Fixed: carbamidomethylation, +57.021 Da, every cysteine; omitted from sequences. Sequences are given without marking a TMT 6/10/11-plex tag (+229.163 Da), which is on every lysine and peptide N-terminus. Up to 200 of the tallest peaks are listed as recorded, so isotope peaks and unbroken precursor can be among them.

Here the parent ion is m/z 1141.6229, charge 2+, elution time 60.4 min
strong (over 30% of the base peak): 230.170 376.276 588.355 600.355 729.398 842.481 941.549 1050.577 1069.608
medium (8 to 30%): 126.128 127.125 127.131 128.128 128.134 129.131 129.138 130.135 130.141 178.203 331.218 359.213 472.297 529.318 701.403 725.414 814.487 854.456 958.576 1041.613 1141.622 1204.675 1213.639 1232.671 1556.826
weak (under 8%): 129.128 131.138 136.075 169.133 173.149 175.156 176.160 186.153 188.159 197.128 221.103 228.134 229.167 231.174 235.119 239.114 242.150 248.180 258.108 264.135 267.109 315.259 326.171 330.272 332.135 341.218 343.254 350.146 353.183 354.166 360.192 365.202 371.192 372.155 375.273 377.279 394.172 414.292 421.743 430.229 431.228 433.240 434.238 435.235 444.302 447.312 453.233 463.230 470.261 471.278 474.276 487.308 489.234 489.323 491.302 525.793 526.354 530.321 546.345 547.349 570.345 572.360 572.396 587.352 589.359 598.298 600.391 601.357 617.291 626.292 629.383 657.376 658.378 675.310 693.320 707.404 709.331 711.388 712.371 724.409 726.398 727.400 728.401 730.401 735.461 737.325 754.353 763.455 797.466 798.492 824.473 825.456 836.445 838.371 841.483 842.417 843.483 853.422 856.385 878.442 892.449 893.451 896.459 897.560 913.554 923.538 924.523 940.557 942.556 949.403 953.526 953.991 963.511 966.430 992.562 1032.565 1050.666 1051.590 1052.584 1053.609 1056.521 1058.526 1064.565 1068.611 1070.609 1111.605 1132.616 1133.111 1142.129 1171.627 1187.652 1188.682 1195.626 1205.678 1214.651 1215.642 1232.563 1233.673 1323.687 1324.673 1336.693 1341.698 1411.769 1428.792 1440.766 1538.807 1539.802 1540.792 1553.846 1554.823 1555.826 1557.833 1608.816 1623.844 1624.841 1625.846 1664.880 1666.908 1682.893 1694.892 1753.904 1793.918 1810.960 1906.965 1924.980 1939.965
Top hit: ELQELVQYPVEHPDK
Estimated confidence: 0.99
Next best: none found
Modified residues: only the fixed ones
Chemical formula: C98[13C]8H166N22[15N]2O31
Calculated mass: 2281.2360 Da
Matched intensity: 83%
Bonds covered: 14 of 14
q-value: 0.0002
Source protein: Transitional endoplasmic reticulum ATPase (Vcp, Q01853)
Residues: 488-502
Species: Mus musculus
Fragment matches: 376.276: y1+; 491.302: y2+; 588.355: y3+; 725.414: y4+; 854.456: y5+; 953.526: y6+; 1050.577: y7+; 525.793: y7++; 1213.639: y8+; 1341.698: y9+; 1440.766: y10+; 1553.846: y11+; 1682.893: y12+; 1810.960: y13+; 359.213: b1+; 472.297: b2+; 600.355: b3+; 729.398: b4+; 842.481: b5+; 941.549: b6+; 1069.608: b7+; 1232.671: b8+; 1428.792: b10+; 1694.892: b12+; 1906.965: b14+; 953.991: b14++; 474.276: y2-NH3+; 570.345: y3-H2O+; 707.404: y4-H2O+; 836.445: y5-H2O+; 1032.565: y7-H2O+; 1195.626: y8-H2O+; 1323.687: y9-H2O+; 1324.673: y9-NH3+; 1664.880: y12-H2O+; 1793.918: y13-NH3+; 711.388: b4-H2O+; 712.371: b4-NH3+; 824.473: b5-H2O+; 825.456: b5-NH3+; 923.538: b6-H2O+; 924.523: b6-NH3+; 1215.642: b8-NH3+; 1411.769: b10-NH3+; 331.218: a1+; 444.302: a2+; 572.360: a3+; 701.403: a4+; 814.487: a5+; 913.554: a6+; 1041.613: a7+; 1204.675: a8+; 1666.908: a12+; 1132.616: precursor-H2O++; 1141.622: precursor++; 169.133: int PV-CO; 197.128: int PV; 228.134: int VQ; 235.119: int HP; 239.114: int EH-CO; 242.150: int LQ; 258.108: int QE; 267.109: int EH; 326.171: int PVE; 341.218: int LVQ; 350.146: int HPD; 353.183: int LQE-H2O; 360.192: int YPV; 371.192: int LQE; 463.230: int PVEH; 470.261: int QELV; 489.234: int YPVE; 675.310: int PVEHPD; 136.075: imm(Y); 230.170: cleaved tag; 126.128: reporter; 127.125: reporter; 127.131: reporter; 128.128: reporter; 128.134: reporter; 129.128: reporter; 129.131: reporter; 129.138: reporter; 130.135: reporter; 130.141: reporter; 131.138: reporter; 231.174: cleaved tag isotope; 377.279: y1+ isotope; 589.359: y3+ isotope; 601.357: b3+ isotope; 730.401: b4+ isotope; 843.483: b5+ isotope; 942.556: b6+ isotope; 1070.609: b7+ isotope; 1133.111: precursor-H2O++ isotope; 1142.129: precursor++ isotope; 1205.678: a8+ isotope; 1214.651: y8+ isotope; 1233.673: b8+ isotope

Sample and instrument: Organism(s): Mus musculus. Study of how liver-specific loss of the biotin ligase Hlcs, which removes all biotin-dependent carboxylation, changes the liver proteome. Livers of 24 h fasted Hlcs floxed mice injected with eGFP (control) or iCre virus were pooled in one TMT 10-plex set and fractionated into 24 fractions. Recorded for this sample: run type: fraction series; material: liver; genotype: Hlcs floxed; time: 24 h fasted; tmt mix: eGFP-injected control and iCre-injected Hlcs liver knockout; fraction: 13. Peptides were produced with trypsin as the protease. Instrument and fragmentation method: Orbitrap Fusion Lumos, HCD.